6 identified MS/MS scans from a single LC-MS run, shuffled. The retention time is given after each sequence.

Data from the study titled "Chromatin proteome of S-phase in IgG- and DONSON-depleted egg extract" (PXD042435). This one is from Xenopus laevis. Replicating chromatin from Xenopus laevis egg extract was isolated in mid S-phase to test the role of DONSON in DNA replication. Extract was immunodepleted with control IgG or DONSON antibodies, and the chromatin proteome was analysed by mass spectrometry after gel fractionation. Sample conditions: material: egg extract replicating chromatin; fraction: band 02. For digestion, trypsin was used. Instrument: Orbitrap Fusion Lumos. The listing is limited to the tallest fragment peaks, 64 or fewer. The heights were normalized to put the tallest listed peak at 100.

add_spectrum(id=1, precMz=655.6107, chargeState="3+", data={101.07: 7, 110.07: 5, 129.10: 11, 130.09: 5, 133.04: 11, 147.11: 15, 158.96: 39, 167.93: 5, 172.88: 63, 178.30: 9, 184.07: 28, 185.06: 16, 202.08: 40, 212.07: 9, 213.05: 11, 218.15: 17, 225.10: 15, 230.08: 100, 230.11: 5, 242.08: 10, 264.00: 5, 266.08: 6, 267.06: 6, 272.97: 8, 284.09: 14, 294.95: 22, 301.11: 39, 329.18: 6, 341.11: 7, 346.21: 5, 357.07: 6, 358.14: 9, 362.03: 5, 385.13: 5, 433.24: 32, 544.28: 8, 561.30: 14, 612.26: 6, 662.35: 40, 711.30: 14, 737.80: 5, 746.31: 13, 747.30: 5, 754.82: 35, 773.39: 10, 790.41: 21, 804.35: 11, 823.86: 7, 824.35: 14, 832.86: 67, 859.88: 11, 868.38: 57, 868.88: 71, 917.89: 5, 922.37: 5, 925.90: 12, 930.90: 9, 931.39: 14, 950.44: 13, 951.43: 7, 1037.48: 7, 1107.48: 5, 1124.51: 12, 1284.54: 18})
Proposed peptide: NDAGVSHC(+57.02)SSC(+57.02)QTQSQAK
P(correct): 99%
What each peak is: y1 (147.11) | y2 (218.15) | y3 (346.21) | y4 (433.24) | y5 (561.30) | y6 (662.35) | y7 (790.41) | y8 (950.44) | y9 (1037.48) | y10 (1124.51) | y11 (1284.54) | y12 2+ (711.30) | y13 2+ (754.82) | y14 2+ (804.35) | y15 2+ (832.86) | y16 2+ (868.38) | y17 2+ (925.90) | b2 (230.08) | b3 (301.11) | b4 (358.14) | y1-H2O (129.10) | y1-NH3 (130.09) | y3-NH3 (329.18) | y5-NH3 (544.28) | y7-NH3 (773.39) | y10-NH3 (1107.48) | y13-NH3 2+ (746.31) | y15-H2O 2+ (823.86) | y15-NH3 2+ (824.35) | y16-NH3 2+ (859.88) | b2-H2O (212.07) | b2-NH3 (213.05) | b3-NH3 (284.09) | b4-NH3 (341.11) | a2 (202.08) | SH internal (225.10) | QT internal (230.11) | SHC(+57.02) internal (385.13) | imm(Q) (101.07) | imm(H) (110.07) | imm(C(cam)) (133.04) | y16 2+ isotope (868.88)
tR = 11.5 min

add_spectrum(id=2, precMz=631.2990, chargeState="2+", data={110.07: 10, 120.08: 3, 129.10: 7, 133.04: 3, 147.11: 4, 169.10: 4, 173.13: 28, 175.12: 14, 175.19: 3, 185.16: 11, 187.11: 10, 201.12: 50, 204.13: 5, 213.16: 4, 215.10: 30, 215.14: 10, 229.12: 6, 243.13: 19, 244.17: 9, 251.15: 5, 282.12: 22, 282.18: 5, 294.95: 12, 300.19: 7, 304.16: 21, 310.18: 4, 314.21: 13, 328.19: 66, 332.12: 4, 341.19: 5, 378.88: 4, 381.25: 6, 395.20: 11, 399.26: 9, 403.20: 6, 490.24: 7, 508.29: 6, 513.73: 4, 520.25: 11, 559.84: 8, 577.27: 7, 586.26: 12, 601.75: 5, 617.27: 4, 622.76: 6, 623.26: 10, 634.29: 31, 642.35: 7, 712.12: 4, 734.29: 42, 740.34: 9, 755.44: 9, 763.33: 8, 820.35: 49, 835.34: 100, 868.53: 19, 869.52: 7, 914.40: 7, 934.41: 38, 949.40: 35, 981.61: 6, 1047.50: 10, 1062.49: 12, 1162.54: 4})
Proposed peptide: VDLVTGEEDER
P(correct): 99%
What each peak is: y1 (175.12) | y2 (304.16) | y6 (734.29) | y7 (835.34) | y8 (934.41) | y9 (1047.50) | b2 (215.10) | b3 (328.19) | b3-H2O (310.18) | a2 (187.11) | a3 (300.19)
Probably co-isolated: SLLEGEGSSGGGGR [z=2] - b2 (201.12) | b3 (314.21) | y5 (403.20) | y6 (490.24) | y7 (577.27) | y8 (634.29) | y10 (820.35) | y11 (949.40) | y12 (1062.49)
tR = 16.6 min

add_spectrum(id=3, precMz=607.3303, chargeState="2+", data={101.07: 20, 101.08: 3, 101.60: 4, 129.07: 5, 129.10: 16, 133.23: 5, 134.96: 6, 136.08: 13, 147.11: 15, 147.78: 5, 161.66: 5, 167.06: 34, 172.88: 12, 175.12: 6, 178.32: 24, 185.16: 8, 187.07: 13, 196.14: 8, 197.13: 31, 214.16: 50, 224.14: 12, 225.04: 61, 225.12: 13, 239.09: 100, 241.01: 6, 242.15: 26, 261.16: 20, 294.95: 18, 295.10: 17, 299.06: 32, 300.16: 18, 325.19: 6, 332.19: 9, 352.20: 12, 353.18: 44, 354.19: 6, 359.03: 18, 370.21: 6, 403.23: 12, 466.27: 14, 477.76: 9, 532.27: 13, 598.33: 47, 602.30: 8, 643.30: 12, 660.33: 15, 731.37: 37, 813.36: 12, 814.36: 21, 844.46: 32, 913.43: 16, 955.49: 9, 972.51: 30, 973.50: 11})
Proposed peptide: QIQLAQEAANK
P(correct): 99%
What each peak is: y1 (147.11) | y2 (261.16) | y3 (332.19) | y4 (403.23) | y5 (532.27) | y6 (660.33) | y7 (731.37) | y8 (844.46) | y9 (972.51) | b2 (242.15) | b3 (370.21) | y1-H2O (129.10) | y6-NH3 (643.30) | y9-NH3 (955.49) | y9-H2O 2+ (477.76) | b2-H2O (224.14) | b2-NH3 (225.12) | b3-H2O (352.20) | b3-NH3 (353.18) | b4-NH3 (466.27) | a1 (101.07) | a2 (214.16) | precursor-H2O 2+ (598.33)
tR = 15.6 min

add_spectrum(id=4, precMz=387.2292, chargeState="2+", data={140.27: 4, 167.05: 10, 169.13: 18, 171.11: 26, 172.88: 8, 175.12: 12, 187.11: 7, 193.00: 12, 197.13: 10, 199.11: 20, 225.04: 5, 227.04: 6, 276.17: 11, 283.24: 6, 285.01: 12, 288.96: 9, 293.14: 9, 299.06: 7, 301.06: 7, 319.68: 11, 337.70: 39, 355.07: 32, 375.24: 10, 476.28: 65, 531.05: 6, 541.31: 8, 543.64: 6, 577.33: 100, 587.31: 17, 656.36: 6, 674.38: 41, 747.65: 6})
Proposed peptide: VPTTVTR
P(correct): 99%
What each peak is: y1 (175.12) | y2 (276.17) | y3 (375.24) | y4 (476.28) | y5 (577.33) | y6 (674.38) | y6 2+ (337.70) | b2 (197.13) | a2 (169.13) | PT-CO internal (171.11) | PT internal (199.11)
tR = 13.0 min

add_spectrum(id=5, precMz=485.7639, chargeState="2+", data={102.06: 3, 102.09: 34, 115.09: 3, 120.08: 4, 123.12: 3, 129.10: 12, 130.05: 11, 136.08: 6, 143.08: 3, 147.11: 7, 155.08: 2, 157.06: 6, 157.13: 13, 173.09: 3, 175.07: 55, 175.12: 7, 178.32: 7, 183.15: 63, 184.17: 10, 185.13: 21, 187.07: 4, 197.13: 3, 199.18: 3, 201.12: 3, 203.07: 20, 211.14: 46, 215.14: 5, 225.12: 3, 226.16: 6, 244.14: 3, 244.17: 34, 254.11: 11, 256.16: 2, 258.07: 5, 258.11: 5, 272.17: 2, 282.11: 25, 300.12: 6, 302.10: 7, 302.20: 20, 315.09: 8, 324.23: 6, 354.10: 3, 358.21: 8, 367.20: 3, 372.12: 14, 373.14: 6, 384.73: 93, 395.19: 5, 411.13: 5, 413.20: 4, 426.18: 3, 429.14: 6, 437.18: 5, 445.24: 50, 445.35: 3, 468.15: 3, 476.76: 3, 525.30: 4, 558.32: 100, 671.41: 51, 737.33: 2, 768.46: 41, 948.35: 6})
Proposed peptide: DSPLISNPK
P(correct): 99%
What each peak is: y1 (147.11) | y2 (244.17) | y3 (358.21) | y4 (445.24) | y5 (558.32) | y6 (671.41) | y7 (768.46) | y7 2+ (384.73) | b2 (203.07) | b3 (300.12) | b4 (413.20) | y1-H2O (129.10) | y2-H2O (226.16) | b3-H2O (282.11) | b4-H2O (395.19) | a2 (175.07) | precursor-H2O 2+ (476.76) | PL-CO internal (183.15) | IS internal (201.12) | PL internal (211.14) | PLI internal (324.23) | PLISN internal (525.30)
tR = 15.8 min

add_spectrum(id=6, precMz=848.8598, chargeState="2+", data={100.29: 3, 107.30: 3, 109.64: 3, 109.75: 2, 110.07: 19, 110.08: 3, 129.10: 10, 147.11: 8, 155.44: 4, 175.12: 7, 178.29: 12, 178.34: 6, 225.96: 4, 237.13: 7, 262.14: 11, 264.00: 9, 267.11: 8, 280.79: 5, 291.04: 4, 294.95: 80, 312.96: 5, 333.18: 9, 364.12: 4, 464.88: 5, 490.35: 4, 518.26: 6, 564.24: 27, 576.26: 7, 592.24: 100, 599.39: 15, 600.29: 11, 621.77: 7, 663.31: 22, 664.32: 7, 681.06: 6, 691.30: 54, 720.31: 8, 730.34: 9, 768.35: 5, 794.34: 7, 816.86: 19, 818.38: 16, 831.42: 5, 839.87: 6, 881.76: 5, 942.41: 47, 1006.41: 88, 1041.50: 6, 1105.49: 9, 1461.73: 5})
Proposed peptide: (-17.03)-QVDEHVPDM(+15.99)EGQADK
P(correct): 99%
What each peak is: y1 (147.11) | y2 (262.14) | y3 (333.18) | y5 (518.26) | y7 (794.34) | y9 (1006.41) | y10 (1105.49) | y11 2+ (621.77) | b5 (592.24) | b6 (691.30) | y1-H2O (129.10) | y7-CH4SO (730.34) | y9-CH4SO (942.41) | a5 (564.24) | a6 (663.31) | precursor-CH4SO 2+ (816.86) | HV internal (237.13) | EH internal (267.11) | imm(H) (110.07)
tR = 15.6 min